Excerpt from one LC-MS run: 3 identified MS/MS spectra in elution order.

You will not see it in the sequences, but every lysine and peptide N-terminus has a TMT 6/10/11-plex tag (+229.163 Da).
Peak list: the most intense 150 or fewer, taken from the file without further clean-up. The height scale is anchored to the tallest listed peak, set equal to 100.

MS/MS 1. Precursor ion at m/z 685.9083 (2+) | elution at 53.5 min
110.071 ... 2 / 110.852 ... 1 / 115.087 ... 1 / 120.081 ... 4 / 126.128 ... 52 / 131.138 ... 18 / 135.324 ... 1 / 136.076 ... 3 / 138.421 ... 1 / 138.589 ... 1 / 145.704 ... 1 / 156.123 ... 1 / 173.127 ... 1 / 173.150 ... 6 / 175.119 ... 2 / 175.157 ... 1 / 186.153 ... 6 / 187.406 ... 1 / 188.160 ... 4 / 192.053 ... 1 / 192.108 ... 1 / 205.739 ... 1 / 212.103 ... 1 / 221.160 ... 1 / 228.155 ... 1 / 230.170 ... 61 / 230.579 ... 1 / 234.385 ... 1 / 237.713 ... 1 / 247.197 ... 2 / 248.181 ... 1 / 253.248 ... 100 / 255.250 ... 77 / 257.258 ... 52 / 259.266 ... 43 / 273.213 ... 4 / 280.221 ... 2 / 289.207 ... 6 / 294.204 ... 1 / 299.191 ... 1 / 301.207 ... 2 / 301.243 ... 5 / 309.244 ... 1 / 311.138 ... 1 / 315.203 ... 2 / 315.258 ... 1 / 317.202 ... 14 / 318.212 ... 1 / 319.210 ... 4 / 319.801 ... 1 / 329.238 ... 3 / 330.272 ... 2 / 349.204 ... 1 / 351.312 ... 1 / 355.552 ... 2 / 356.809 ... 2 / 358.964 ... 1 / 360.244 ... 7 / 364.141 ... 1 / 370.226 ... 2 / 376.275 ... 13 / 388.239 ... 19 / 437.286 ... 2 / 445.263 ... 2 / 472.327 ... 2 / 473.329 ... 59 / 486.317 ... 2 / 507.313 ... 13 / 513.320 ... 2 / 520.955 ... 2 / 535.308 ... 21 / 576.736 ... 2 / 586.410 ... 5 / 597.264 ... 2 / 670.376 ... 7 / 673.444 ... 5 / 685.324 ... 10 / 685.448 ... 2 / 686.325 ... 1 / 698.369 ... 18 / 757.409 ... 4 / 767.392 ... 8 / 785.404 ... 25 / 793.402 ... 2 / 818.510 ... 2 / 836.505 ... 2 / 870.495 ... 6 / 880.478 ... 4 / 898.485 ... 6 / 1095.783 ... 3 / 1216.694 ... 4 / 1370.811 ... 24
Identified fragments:
ion	m/z
y1	376.275
y2	473.329
y3	586.410
y4	673.444
y5	836.505
b1	317.202
b2	388.239
b3	535.308
b4	698.369
b5	785.404
b6	898.485
b2-H2O	370.226
b5-H2O	767.392
b6-H2O	880.478
a1	289.207
a2	360.244
a3	507.313
a4	670.376
a5	757.409
a6	870.495
precursor	1370.811
imm F	120.081
imm Y	136.076
cleaved tag	230.170
reporter	126.128
reporter	131.138
Candidate: SAFYSLPK
P(correct): 99%
Not ruled out: n/a
PTMs: only the fixed ones | Molecular formula: C60[13C]8H105N11[15N]2O16 | Precursor mass error: +0.7 ppm | Intensity explained: 51% | Order taken from the database: none

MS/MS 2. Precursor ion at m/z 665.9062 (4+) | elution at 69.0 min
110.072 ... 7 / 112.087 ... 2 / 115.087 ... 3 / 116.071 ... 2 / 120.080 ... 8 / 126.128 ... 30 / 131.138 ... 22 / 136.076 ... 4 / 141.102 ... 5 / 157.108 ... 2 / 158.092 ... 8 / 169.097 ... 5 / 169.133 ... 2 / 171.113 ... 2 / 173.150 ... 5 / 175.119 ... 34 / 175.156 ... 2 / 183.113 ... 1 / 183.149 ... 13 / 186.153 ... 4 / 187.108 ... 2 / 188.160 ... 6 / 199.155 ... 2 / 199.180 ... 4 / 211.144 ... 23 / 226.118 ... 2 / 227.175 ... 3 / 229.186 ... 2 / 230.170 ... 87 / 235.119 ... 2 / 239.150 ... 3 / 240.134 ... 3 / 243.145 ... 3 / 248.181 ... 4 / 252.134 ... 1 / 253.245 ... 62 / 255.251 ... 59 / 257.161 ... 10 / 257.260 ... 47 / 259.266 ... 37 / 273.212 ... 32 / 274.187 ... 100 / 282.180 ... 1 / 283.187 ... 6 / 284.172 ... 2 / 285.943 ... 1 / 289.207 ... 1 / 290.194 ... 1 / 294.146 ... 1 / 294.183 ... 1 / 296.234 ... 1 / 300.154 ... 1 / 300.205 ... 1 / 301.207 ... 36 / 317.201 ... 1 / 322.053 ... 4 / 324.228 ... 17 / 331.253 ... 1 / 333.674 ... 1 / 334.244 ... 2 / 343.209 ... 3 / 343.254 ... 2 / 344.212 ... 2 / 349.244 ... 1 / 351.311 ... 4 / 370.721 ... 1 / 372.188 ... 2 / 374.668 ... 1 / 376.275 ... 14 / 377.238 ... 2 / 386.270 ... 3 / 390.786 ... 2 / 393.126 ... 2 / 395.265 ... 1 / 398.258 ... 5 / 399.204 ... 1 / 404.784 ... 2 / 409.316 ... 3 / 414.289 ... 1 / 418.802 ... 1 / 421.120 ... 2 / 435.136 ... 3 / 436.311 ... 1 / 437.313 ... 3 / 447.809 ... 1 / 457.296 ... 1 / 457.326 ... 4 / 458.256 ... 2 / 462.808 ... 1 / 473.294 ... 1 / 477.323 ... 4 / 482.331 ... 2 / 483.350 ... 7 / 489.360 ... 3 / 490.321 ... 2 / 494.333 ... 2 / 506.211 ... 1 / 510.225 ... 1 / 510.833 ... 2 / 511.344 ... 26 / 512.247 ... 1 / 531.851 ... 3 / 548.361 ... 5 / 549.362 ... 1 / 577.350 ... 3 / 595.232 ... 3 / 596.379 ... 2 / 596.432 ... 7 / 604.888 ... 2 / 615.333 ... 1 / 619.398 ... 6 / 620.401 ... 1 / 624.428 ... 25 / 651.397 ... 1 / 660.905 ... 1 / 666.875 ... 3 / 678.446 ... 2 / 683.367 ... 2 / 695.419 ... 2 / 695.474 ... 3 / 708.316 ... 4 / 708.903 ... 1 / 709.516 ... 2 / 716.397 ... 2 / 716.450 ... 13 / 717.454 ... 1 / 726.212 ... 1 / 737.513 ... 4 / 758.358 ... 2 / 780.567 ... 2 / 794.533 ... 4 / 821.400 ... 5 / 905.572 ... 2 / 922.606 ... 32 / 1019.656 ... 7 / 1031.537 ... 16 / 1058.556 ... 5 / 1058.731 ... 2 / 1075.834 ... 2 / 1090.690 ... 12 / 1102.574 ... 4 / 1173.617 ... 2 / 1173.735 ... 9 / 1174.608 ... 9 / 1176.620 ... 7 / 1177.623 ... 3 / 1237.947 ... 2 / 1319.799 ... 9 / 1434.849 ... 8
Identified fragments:
ion	m/z
y1	376.275
y2	477.323
y3	548.361
y4	619.398
y5	716.450
b1	386.270
b4	695.474
b5++	404.784
b6	922.606
b7	1019.656
b8	1090.690
b9++	596.379
b10	1319.799
b2-NH3	482.331
b3-NH3++	290.194
b4-NH3	678.446
b6-NH3	905.572
b9-H2O	1173.735
b10-H2O++	651.397
imm R-NH3	112.087
cleaved tag	230.170
reporter	126.128
reporter	131.138
y3 M+1	549.362
y4 M+1	620.401
y5 M+1	717.454
Candidate: RIPVINPATQNIIGDIPAATK
P(correct): 90%
Not ruled out: n/a
PTMs: only the fixed ones | Molecular formula: C114[13C]8H208N30[15N]2O33 | Precursor mass error: +6.2 ppm | Intensity explained: 25% | Order taken from the database: I2-V4, N11-I16

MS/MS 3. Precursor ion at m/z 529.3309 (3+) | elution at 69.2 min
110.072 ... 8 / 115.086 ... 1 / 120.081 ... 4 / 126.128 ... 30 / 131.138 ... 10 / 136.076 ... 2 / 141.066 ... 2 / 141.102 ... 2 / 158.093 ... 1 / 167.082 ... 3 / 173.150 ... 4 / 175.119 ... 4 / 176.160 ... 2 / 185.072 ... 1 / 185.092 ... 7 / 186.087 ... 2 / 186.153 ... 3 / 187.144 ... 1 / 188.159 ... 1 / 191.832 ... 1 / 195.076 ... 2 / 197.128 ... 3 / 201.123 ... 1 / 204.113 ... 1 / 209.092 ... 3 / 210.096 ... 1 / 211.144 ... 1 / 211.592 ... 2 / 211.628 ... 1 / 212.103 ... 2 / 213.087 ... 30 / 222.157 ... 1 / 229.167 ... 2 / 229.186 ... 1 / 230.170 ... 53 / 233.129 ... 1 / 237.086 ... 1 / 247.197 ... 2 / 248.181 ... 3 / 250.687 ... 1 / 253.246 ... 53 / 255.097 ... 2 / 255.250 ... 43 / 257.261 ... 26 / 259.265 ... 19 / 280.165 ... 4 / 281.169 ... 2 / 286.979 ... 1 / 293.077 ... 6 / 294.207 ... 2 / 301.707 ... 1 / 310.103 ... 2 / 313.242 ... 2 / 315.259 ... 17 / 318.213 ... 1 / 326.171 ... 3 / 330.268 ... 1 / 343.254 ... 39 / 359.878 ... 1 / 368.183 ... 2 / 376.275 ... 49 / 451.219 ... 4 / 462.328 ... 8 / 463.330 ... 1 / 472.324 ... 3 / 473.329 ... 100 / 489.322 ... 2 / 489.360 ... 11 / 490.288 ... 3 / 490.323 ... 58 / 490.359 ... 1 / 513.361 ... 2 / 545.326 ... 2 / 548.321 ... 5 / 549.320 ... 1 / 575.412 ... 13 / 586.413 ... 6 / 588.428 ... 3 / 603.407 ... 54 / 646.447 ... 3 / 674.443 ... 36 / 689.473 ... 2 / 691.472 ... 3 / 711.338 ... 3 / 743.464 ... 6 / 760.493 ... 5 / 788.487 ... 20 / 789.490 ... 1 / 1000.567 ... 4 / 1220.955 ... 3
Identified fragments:
ion	m/z
y1	376.275
y2	473.329
y3	586.413
b1	343.254
b2	490.323
b3	603.407
b4	674.443
b5	788.487
b7	1000.567
a1	315.259
a2	462.328
a3	575.412
a4	646.447
a5	760.493
internal AN-CO	158.093
internal PD-CO	185.092
internal AN	186.087
internal LP	211.144
internal NP	212.103
internal PD	213.087
internal PDL	326.171
imm F	120.081
cleaved tag	230.170
reporter	126.128
reporter	131.138
a2 M+1	463.330
b5 M+1	789.490
Candidate: LFLANPDLPK
P(correct): 98%
Not ruled out: n/a
PTMs: only the fixed ones | Molecular formula: C70[13C]8H126N14[15N]2O18 | Precursor mass error: +4.0 ppm | Intensity explained: 66% | Order taken from the database: P6-D7

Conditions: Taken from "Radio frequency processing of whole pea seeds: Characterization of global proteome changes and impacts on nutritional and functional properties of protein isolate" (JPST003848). Sample: Lathyrus oleraceus subsp. oleraceus. Conditions of this sample: material: seed protein isolate. Protease: trypsin. The mass spectrometer was Q Exactive.